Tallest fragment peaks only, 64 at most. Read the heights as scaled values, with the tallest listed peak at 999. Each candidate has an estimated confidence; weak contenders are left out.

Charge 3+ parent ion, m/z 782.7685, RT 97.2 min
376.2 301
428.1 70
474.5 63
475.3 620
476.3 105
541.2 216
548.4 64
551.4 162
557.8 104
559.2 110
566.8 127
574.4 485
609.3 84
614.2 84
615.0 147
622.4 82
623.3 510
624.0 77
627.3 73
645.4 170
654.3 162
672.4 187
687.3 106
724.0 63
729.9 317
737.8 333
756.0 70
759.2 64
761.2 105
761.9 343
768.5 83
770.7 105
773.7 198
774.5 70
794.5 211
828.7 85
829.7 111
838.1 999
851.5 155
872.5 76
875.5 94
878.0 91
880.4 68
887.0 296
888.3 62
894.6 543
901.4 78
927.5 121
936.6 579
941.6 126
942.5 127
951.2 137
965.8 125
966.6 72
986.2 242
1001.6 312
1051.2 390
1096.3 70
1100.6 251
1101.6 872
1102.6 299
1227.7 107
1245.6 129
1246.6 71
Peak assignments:
y1: 376.2
y2: 475.3
y3: 574.4
y4: 645.4
y6: 875.5
y8: 1101.6
y8 2+: 551.4
y9 2+: 729.9
y10 2+: 794.5
y11 2+: 838.1
y12 2+: 894.6
y13 2+: 951.2
b6: 672.4
b8: 888.3
b9: 1245.6
b9 2+: 623.3
b13 2+: 851.5
b14 2+: 887.0
b15 2+: 936.6
b16 2+: 986.2
b4-H2O: 428.1
b5-H2O: 541.2
b6-H2O: 654.3
b9-H2O: 1227.7
b14-H2O 2+: 878.0
b15-H2O 2+: 927.5
b5 or y11 3+: 559.2
y2 M+1: 476.3
y8 M+1: 1102.6
b9 M+1: 1246.6
Best match: EGMQLISEK(tmt)PETEAVVK(tmt)
Confidence: confident, 99%
Modified residues: a TMT 6/10/11-plex tag on K9 and a TMT 6/10/11-plex tag on K17; Formula: C97[13C]8H178N22[15N]2O33S; Matched intensity: 66%; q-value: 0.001; Protein: Spectrin beta chain, non-erythrocytic 1 (SPTBN1, Q01082); Position in protein: 1336-1352; Protein's organism: Homo sapiens; Measured neutral mass: 2345.284 Da; Residues whose order the peaks leave open: E1-Q4, P10-E11, T12-E13

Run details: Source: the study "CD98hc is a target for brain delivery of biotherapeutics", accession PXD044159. Biological source: Homo sapiens. The peptides result from digestion with trypsin. Fragmentation by CID; spectra measured on Orbitrap Fusion. Fragment tolerance: 0.5 m/z.